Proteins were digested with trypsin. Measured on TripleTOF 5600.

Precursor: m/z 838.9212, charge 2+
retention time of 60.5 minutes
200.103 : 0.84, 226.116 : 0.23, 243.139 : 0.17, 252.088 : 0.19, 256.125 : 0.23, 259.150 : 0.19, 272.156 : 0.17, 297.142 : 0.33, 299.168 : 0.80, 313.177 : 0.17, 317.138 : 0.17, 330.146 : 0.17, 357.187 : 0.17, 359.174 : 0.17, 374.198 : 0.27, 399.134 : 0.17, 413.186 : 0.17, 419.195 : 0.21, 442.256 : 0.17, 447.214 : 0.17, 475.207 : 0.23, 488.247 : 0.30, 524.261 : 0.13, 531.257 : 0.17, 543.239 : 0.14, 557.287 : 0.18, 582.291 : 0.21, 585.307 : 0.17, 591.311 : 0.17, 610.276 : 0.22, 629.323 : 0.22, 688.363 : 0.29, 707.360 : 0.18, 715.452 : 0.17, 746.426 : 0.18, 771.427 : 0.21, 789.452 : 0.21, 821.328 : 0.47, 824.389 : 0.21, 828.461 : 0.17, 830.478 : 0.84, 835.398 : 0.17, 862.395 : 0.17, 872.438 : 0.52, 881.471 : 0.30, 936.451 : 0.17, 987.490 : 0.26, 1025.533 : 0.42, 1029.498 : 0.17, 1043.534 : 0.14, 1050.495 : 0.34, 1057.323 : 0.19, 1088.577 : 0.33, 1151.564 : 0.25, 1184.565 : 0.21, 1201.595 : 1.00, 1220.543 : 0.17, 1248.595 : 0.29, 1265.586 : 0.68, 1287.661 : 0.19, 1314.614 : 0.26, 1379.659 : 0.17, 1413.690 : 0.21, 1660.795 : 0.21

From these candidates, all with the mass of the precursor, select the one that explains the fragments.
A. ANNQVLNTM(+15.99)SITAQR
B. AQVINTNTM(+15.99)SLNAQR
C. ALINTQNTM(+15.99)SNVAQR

B, peptide AQVINTNTM(+15.99)SLNAQR.

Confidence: 0.99
Interpreted peaks: y4 488.247 | y6 688.363 | y7 835.398 | y8 936.451 | y9 1050.495 | y10 1151.564 | y11 1265.586 | b2 200.103 | b3 299.168 | y3-NH3 357.187